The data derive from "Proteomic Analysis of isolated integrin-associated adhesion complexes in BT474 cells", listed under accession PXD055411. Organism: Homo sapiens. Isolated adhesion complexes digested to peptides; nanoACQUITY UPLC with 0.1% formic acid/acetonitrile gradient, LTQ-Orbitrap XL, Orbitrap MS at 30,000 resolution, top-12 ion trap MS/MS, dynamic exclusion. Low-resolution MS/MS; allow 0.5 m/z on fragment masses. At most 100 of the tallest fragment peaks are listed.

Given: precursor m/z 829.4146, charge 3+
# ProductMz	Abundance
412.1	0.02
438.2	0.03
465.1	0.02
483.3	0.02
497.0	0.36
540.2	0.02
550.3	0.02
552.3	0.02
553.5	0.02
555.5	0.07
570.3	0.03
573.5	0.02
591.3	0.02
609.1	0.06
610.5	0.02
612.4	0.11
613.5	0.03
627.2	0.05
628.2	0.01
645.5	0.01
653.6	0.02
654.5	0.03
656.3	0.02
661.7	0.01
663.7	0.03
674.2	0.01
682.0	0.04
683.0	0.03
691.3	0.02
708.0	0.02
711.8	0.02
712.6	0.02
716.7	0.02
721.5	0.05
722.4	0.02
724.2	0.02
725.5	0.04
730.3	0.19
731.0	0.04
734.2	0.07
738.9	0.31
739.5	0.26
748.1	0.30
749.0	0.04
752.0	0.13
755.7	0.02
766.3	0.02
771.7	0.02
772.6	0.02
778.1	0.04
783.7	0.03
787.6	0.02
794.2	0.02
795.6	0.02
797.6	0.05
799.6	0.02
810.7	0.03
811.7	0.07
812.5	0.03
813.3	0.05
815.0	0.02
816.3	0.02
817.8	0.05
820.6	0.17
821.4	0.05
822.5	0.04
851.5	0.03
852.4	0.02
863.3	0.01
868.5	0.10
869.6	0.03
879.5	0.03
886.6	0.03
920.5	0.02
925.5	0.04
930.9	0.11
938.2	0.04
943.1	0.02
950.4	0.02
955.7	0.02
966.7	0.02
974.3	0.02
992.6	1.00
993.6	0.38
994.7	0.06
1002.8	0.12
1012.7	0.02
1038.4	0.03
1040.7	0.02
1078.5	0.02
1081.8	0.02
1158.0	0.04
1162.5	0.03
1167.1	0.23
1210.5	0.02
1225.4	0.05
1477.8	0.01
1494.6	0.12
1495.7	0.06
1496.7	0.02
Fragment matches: 992.6 -> y(10); 993.6 -> y(10) M+1; 497.0 -> y(10)++; 738.9 -> b(17)-H2O++; 748.1 -> b(17)++; 1494.6 -> b(17); 612.4 -> y(6); 930.9 -> y(19)++; 1495.7 -> b(17) M+1; 627.2 -> b(8); 925.5 -> b(11); 725.5 -> y(7); 938.2 -> b(21)++; 613.5 -> y(6) M+1; 879.5 -> y(9); 1040.7 -> b(12); 628.2 -> b(8) M+1
Top hit: GP(ox)P(ox)GSAGAPGK(ox)DGLNGLP(ox)GPIGP(ox)PGP(ox)R
Match confidence: less likely, 20%
Other possibilities: GP(ox)P(ox)GSAGAPGK(ox)DGLNGLP(ox)GPIGPP(ox)GP(ox)R [less likely, 20%]; GP(ox)P(ox)GSAGAPGK(ox)DGLNGLP(ox)GPIGP(ox)P(ox)GPR [less likely, 20%]; GP(ox)PGSAGAP(ox)GK(ox)DGLNGLP(ox)GPIGP(ox)PGP(ox)R [less likely, 5%]; something else [less likely, 35%]
Localization is not certain.
Measured neutral mass: 2485.222 Da